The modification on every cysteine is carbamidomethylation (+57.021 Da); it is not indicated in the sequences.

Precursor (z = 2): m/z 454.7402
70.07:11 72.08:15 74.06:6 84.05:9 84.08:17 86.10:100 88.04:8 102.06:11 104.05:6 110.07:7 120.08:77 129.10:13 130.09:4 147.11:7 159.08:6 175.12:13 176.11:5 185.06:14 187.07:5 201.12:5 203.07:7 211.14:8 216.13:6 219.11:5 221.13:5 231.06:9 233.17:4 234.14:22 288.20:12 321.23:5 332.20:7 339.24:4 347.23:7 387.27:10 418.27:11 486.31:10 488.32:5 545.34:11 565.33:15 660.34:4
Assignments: y1 +K 147.11, y2 +S 234.14, y3 +I 347.23, y4 +A 418.27, y5 +F 565.33, b2 +DD 231.06, y1-H2O 129.10, y1-NH3 130.09, y2-H2O 216.13, y4-NH3^2 201.12, a1 88.04, a2 203.07, int. FA 219.11, int. IFA 332.20, immonium K-NH3 84.08, immonium L/I 86.10, immonium F 120.08
Peptide: DDIFAISK (confident)
PTMs: none
Elemental formula: C41H65N9O14
Calculated monoisotopic mass: 907.4651 Da
Precursor error: +0.8 ppm
Explained intensity: 63%
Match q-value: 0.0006
Measured neutral mass: 907.466 Da
Further peaks fit a co-eluting peptide: KPLFFGEGTVLR (3+, m/z 455.26): y1 175.12, y2 288.20, b3 339.24, y3 387.27, b4 486.31, y4 488.32, y5 545.34

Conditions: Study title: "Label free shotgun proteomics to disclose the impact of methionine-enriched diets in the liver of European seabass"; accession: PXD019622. Sample from Dicentrarchus labrax. Sample conditions: material: liver; time: 85 days of feeding. Digest: trypsin. Which instrument? Q Exactive.